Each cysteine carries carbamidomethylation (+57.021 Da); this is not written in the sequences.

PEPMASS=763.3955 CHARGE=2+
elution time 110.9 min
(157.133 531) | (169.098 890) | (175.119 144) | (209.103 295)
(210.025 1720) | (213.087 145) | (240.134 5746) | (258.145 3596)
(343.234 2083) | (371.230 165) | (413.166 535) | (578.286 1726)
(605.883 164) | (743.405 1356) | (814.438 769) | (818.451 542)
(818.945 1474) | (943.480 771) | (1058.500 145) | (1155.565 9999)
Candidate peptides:
1. VSAIPDEAPTELQR (0.99)
Chemical formula: C65H108N18O24; Calculated monoisotopic mass: 1524.7784 Da; Matched intensity: 85%; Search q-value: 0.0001; From protein: Phosphonate transport system-binding protein (ptxB, Q88PM6); Measured neutral mass: 1524.776 Da
Explained peaks: 169.098 -> b2-H2O, 175.119 -> y1, 213.087 -> int PD, 240.134 -> b3-H2O, 258.145 -> b3, 343.234 -> a4, 371.230 -> b4, 413.166 -> int PDEA, 578.286 -> y10^2, 743.405 -> y6, 814.438 -> y7, 943.480 -> y8, 1155.565 -> y10

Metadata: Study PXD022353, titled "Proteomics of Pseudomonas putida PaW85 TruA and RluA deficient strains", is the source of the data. Biological source: Pseudomonas putida KT2440. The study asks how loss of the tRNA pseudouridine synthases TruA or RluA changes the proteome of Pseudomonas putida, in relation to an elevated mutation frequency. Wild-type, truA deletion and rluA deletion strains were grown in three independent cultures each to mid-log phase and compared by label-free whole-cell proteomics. Recorded for this sample: strain: PaW85 (KT2440 isogenic); material: whole cells; genotype: rluA deletion; medium: M9 glucose + casamino acids; time: mid-log phase. The peptides result from digestion with trypsin. Spectra were acquired on LTQ Orbitrap XL.